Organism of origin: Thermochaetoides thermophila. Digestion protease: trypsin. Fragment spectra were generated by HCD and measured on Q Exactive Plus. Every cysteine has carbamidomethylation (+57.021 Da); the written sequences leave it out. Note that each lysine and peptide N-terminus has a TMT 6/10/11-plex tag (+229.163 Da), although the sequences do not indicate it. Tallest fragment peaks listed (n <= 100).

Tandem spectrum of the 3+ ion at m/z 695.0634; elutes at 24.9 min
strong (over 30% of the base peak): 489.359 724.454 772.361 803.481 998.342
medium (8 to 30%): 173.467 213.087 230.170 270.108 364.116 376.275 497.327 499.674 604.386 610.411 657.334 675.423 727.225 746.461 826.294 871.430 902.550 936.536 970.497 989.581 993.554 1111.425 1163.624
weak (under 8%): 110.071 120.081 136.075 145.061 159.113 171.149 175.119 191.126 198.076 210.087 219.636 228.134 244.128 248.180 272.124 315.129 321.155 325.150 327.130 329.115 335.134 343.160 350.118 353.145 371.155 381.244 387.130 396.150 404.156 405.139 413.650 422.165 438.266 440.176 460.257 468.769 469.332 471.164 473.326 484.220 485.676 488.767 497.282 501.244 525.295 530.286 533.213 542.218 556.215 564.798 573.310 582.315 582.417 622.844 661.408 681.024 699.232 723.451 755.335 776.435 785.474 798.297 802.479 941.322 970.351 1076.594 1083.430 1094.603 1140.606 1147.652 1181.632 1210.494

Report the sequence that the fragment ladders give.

The precursor at m/z 695.0634, charge 3+, has a neutral mass of 2082.168 Da.

y ladder, read from the C-terminal end, beginning with water plus a proton (19.018):
y1 376.275: +357.257 = K(+229.16)
y2 489.359: +113.084 = L/I
y3 604.386: +115.027 = D
y4 675.423: +71.037 = A
y5 746.461: +71.038 = A
y6 803.481: +57.020 = G
y7 902.550: +99.069 = V
y8 989.581: +87.031 = S
y10 1147.652: +158.071 = a gap, perhaps A + S, or G + T
Step from the last y ion to MH+: 935.52 = unidentified residues

With a proton (1.007) as the starting point, the b ladder from the N-terminus reads:
b ion 497.327: +496.320 = unidentified residues
b ion 610.411: +113.084 = L/I
b ion 724.454: +114.043 = N
b ion 936.536: +212.082 = a gap, perhaps D + P
b ion 993.554: +57.018 = G
b ion 1094.603: +101.049 = T
b ion 1181.632: +87.029 = S

That gives [gap 496.320]LN[gap 212.082]GTSVGAADLK; these steps do not settle the rest. Each L may be isoleucine.

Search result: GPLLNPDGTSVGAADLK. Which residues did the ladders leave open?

496.320 = [TMT6plex]-GPL (calculated 496.321)
212.082 = PD (calculated 212.080)
Whole peptide: calculated 2082.173 Da, measured 2082.168.

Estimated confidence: high
Ions assigned:
213.087	int PD
228.134	int LN
230.170	cleaved tag
244.128	int SVG
270.108	int PDG
315.129	int GAAD
327.130	int NPD
371.155	int PDGT
376.275	y1
469.332	a3
489.359	y2
497.327	b3
582.417	a4
604.386	y3
610.411	b4
675.423	y4
724.454	b5
746.461	y5
785.474	y6-H2O
803.481	y6
902.550	y7
936.536	b7
989.581	y8
993.554	b8
1076.594	b9-H2O
1094.603	b9
1147.652	y10
1163.624	b10-H2O
1181.632	b10